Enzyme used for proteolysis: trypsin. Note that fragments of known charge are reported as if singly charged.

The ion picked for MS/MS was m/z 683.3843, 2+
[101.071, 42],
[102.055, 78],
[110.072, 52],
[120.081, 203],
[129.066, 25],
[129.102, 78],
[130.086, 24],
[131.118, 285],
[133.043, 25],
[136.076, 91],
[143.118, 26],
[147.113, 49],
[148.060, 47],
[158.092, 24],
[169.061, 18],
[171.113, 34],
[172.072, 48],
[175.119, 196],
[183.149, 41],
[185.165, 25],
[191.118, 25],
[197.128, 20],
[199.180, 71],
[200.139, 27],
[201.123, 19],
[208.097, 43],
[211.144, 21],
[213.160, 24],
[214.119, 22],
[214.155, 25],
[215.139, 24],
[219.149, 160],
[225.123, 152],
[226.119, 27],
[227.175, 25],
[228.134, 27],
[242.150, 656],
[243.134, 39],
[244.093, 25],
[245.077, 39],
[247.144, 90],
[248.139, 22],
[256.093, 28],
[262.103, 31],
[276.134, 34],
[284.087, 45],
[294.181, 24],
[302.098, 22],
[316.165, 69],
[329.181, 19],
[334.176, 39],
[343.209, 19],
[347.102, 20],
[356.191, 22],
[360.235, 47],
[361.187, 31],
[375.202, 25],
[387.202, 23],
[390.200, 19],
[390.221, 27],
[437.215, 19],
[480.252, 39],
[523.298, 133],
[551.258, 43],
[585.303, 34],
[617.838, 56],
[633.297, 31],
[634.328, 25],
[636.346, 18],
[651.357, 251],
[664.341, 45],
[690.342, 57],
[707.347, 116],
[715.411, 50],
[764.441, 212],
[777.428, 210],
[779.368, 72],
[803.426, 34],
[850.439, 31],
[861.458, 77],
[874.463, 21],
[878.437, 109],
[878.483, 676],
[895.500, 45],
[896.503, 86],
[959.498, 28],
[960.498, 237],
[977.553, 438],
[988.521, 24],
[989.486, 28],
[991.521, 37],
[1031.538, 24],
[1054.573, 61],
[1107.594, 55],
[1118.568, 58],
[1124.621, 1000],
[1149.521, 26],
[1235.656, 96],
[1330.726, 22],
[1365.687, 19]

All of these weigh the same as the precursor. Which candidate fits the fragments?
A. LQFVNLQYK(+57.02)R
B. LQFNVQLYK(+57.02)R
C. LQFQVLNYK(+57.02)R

It's A: LQFVNLQYK(+57.02)R. Matched b and y ions per candidate: 10 for A, 7 for B and 6 for C.

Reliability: probable, 90%
Annotation: Q immonium 101.071 | F immonium 120.081 | Y immonium 136.076 | y1-NH3 158.092 | y1 175.119 | int. NL-CO 200.139 | int. VN 214.119 | a2 214.155 | int. FV-CO 219.149 | b2-NH3 225.123 | int. NL 228.134 | b2 242.150 | int. FV 247.144 | int. QF-CO 248.139 | int. QF 276.134 | y2-NH3 343.209 | int. NLQ 356.191 | y2 360.235 | int. FVN 361.187 | int. QFV 375.202 | y3 523.298 | b5-NH3 585.303 | y4-NH3 634.328 | y4 651.357 | b6 715.411 | y5 764.441 | y6-NH3 861.458 | y6 878.483 | y7 977.553 | b8-H2O 988.521 | y8-NH3 1107.594 | y8 1124.621 | y9-NH3 1235.656